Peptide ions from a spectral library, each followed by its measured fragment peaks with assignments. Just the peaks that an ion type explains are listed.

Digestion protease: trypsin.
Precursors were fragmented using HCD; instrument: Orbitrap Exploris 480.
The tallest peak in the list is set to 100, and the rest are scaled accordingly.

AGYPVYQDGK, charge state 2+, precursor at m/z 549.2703
BEGIN PEAKS
101.072	3.8 "a2"
129.067	3.7 "b2"
129.103	7.0 "y1-H2O"
130.087	1.5 "y1-NH3"
136.077	100.0 "Imm-Y"
147.115	2.7 "y1"
169.135	13.7 "internal PV-CO"
186.126	1.5 "y2-H2O"
197.130	8.6 "internal PV"
204.136	10.0 "y2"
244.095	1.8 "internal QD"
292.132	5.0 "b3"
319.164	5.1 "y3"
360.195	4.4 "internal YPV"
403.708	40.6 "y7²⁺"
429.213	1.9 "y4-H2O"
430.197	3.9 "y4-NH3"
447.223	6.0 "y4"
485.242	4.6 "y8²⁺"
488.251	3.8 "b5"
610.286	36.9 "y5"
709.355	18.1 "y6"
788.402	2.7 "y7-H2O"
806.409	65.2 "y7"
END PEAKS
Match confidence: very high, 99%

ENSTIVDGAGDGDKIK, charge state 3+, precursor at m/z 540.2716
BEGIN PEAKS
102.056	23.2 "a1"
129.103	28.3 "y1-H2O"
130.087	14.0 "y1-NH3"
147.114	26.5 "y1"
226.083	45.1 "b2-H2O"
227.066	6.0 "b2-NH3"
244.094	19.7 "b2"
260.200	6.3 "y2"
272.126	12.9 "internal VDG"
284.163	15.7 "internal STI-H2O"
302.174	9.3 "internal STI"
313.116	12.0 "b3-H2O"
328.189	6.1 "internal IVD"
366.700	21.1 "y7²⁺"
388.295	14.6 "y3"
402.219	9.7 "y8²⁺"
414.161	23.2 "b4-H2O"
430.729	42.8 "y9²⁺"
488.243	66.7 "y10²⁺"
527.246	8.9 "b5-H2O"
528.773	20.0 "y11-H2O²⁺"
537.777	83.2 "y11²⁺"
545.258	7.9 "b5"
560.344	35.0 "y5"
594.321	42.1 "y12²⁺"
644.841	8.5 "y13²⁺"
645.341	10.4 "y13²⁺ isotope"
675.370	14.5 "y6"
688.362	13.0 "y14²⁺"
732.394	85.0 "y7"
803.437	16.3 "y8"
860.453	53.4 "y9"
957.466	7.2 "y10-H2O"
958.472	8.4 "y10-H2O isotope"
975.482	100.0 "y10"
1074.548	37.0 "y11"
END PEAKS
Match confidence: very high, 99%

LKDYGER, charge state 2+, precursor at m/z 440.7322
BEGIN PEAKS
158.093	3.0 "y1-NH3"
175.121	10.7 "y1"
225.162	3.0 "b2-NH3"
242.188	8.1 "b2"
357.216	3.0 "b3"
361.185	5.0 "y3"
375.678	8.0 "y6-NH3²⁺"
384.190	30.4 "y6²⁺"
431.727	3.1 "precursor-H2O²⁺"
506.237	3.7 "y4-H2O"
524.249	40.1 "y4"
639.277	100.0 "y5"
END PEAKS
Match confidence: very high, 98%

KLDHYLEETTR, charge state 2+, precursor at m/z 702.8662
BEGIN PEAKS
101.108	8.7 "a1"
110.072	9.1 "Imm-H"
158.094	4.1 "y1-NH3"
175.120	25.5 "y1"
214.192	2.0 "a2"
224.177	4.9 "b2-H2O"
225.100	4.1 "internal DH-CO"
225.162	2.8 "b2-NH3"
242.186	7.3 "b2"
253.094	22.1 "internal DH"
273.136	3.2 "internal HY-CO"
276.168	3.2 "y2"
301.132	6.0 "internal HY"
339.204	6.2 "b3-H2O"
340.190	4.6 "b3-NH3"
357.215	32.1 "b3"
360.186	2.1 "y3-NH3"
366.178	7.2 "internal LDH"
377.216	15.4 "y3"
416.160	7.6 "internal DHY"
466.281	10.0 "a4"
476.265	4.3 "b4-H2O"
494.274	33.3 "b4"
506.260	24.3 "y4"
515.755	1.8 "y8-H2O²⁺"
524.760	42.9 "y8²⁺"
529.245	6.3 "internal LDHY"
573.268	10.6 "y9-H2O²⁺"
582.273	61.7 "y9²⁺"
629.346	7.8 "a5"
629.810	6.6 "y10-H2O²⁺"
635.302	34.5 "y5"
638.815	44.4 "y10²⁺"
657.340	22.0 "b5"
693.860	44.3 "precursor-H2O²⁺"
694.354	61.2 "precursor-NH3²⁺"
731.360	1.8 "y6-NH3"
742.426	2.0 "a6"
748.388	85.2 "y6"
770.425	9.5 "b6"
899.467	5.9 "b7"
911.453	100.0 "y7"
1028.510	6.3 "b8"
1048.512	81.5 "y8"
1129.556	4.2 "b9"
1145.530	2.7 "y9-H2O"
1146.511	2.1 "y9-NH3"
1163.539	59.4 "y9"
1230.597	4.1 "b10"
1276.618	21.6 "y10"
END PEAKS
Match confidence: very high, 99%

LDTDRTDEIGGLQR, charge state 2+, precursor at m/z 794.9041
BEGIN PEAKS
101.072	3.7 "Imm-Q"
175.119	22.2 "y1"
286.152	5.3 "y2-NH3"
530.309	8.4 "y5"
572.808	39.0 "y10²⁺"
601.295	7.9 "b5"
643.393	16.2 "y6"
680.847	100.0 "y12²⁺"
772.432	22.3 "y7"
785.897	15.0 "precursor-H2O²⁺"
786.392	20.3 "precursor-NH3²⁺"
817.373	21.7 "b7"
887.471	6.4 "y8"
946.419	10.7 "b8"
988.521	8.2 "y9"
1059.509	6.9 "b9"
1116.541	5.2 "b10"
1173.552	7.1 "b11"
1414.710	7.3 "b13"
1458.708	4.3 "y13-NH3"
END PEAKS
Match confidence: very high, 99%